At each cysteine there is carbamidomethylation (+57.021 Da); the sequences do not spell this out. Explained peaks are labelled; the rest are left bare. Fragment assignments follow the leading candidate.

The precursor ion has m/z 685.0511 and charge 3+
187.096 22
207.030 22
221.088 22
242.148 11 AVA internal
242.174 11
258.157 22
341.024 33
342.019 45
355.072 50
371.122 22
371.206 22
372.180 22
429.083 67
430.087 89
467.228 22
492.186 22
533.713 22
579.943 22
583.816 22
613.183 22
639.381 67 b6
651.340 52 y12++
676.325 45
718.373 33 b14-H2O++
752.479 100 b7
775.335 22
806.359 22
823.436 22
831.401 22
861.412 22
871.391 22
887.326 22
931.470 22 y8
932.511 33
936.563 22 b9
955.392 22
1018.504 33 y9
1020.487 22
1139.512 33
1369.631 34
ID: LRQAVAIPSVSSDESLRPK 0.90
Modified residues: none
Elemental formula: C88H153N27O29
Calculated mass: 2052.1328 Da
Explained intensity: 27%
Backbone bonds with an ion: 5 of 18
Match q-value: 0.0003
Neutral mass: 2052.131 Da

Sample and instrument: Conditions of this sample: organism: Schwanniomyces etchellsii; strain: CECT 11406; material: yeast cells. Digestion protease: trypsin. The spectra were recorded on TripleTOF 6600+.